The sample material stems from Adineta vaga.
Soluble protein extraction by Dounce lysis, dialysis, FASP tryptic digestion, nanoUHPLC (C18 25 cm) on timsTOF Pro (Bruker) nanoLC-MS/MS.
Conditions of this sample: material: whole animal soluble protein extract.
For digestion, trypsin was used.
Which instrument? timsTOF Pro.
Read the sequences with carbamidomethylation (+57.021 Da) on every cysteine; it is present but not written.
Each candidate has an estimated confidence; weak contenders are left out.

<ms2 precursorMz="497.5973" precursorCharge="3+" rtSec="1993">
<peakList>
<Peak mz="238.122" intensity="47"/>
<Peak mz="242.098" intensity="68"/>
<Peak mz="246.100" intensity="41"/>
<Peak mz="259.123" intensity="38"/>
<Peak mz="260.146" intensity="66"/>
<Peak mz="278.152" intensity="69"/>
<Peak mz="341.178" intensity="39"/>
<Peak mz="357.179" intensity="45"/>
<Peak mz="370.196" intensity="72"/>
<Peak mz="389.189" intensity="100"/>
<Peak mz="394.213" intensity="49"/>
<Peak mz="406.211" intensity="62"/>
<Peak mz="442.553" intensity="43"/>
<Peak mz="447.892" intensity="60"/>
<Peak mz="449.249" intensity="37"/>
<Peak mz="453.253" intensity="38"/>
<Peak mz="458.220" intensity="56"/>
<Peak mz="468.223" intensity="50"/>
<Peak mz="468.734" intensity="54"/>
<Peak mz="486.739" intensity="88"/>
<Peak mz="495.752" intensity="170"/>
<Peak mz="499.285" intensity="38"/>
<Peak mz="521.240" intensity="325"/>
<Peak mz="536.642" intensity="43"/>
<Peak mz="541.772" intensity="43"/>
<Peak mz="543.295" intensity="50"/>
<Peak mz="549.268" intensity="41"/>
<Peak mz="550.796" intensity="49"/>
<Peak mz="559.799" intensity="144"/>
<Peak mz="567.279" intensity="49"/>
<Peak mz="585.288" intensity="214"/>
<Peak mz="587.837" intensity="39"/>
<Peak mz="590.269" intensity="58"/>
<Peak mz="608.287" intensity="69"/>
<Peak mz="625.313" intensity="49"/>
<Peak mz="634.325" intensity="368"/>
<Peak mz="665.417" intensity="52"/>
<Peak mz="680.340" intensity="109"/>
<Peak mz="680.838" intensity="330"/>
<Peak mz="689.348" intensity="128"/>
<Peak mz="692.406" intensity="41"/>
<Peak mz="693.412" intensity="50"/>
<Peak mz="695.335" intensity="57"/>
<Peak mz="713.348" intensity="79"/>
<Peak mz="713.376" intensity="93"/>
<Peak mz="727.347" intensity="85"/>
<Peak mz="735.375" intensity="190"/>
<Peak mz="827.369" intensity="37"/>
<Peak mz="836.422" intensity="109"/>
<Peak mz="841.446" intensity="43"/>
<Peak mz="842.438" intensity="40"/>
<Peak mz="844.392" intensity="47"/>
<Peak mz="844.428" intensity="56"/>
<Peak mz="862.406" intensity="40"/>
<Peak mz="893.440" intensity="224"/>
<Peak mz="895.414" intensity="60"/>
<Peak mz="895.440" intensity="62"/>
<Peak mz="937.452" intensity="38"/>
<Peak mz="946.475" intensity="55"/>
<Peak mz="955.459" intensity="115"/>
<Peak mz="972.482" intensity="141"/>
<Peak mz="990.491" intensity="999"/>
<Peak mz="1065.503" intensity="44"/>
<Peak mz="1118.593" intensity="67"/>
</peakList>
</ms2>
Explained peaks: 278.15 y2 +MK, 406.21 y3 +Q, 521.24 y4 +D, 634.33 y5 +L, 735.38 y6 +T, 836.42 y7 +T, 893.44 y8 +G, 990.49 y9 +P, 495.75 y9++, 1118.59 y10 +K, 559.80 y10++, 625.31 y11++ +M, 689.35 y12++ +Q, 543.30 b10++, 260.15 y2-H2O, 389.19 y3-NH3, 972.48 y9-H2O, 486.74 y9-H2O++, 550.80 y10-H2O++, 680.34 y12-H2O++, 680.84 y12-NH3++, 370.20 b7-NH3++, 357.18 int LDQ, 585.29 int PGTTLD
Suggested sequence: LQMKPGTTLDQMK, near certain
Precursor error: +4.6 ppm
Explained intensity: 67%
Measured neutral mass: 1489.770 Da
Residues the ladder does not order: M12-K13